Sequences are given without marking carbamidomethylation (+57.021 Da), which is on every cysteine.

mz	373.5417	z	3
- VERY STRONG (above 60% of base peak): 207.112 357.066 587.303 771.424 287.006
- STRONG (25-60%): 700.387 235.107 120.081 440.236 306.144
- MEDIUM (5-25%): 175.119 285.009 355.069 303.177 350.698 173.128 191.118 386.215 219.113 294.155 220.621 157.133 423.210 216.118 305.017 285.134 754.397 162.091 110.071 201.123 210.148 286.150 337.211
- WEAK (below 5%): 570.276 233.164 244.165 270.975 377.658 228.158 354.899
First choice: ISFALFHQR (almost certain)
Mods: none | Formula: C53H79N15O12 | Theoretical neutral mass: 1117.6033 Da | Cleavages seen: 7 of 8 | Source protein: glutamate synthase (NADPH) (NAMH_1569, B9L6G9) | Residues: 202-210
Assignments:
207.112 → internal SF-CO
587.303 → y4
771.424 → y6
700.387 → y5
235.107 → internal SF
120.081 → F immonium
440.236 → y3
306.144 → internal SFA
175.119 → y1
303.177 → y2
350.698 → y5++
173.128 → a2
191.118 → internal FA-CO
386.215 → y6++
219.113 → internal FA
294.155 → y4++
220.621 → y3++
423.210 → y3-NH3
285.134 → internal FH
754.397 → y6-NH3
110.071 → H immonium
201.123 → b2
286.150 → y2-NH3
570.276 → y4-NH3

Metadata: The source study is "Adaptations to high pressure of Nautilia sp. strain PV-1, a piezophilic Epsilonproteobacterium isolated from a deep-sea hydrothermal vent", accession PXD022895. In terms of species, the sample is from Nautilia sp. PV-1. The sample: strain: PV-1; material: cells; genome: NZ_CP026530. Protease used: trypsin. The instrument was Q Exactive HF.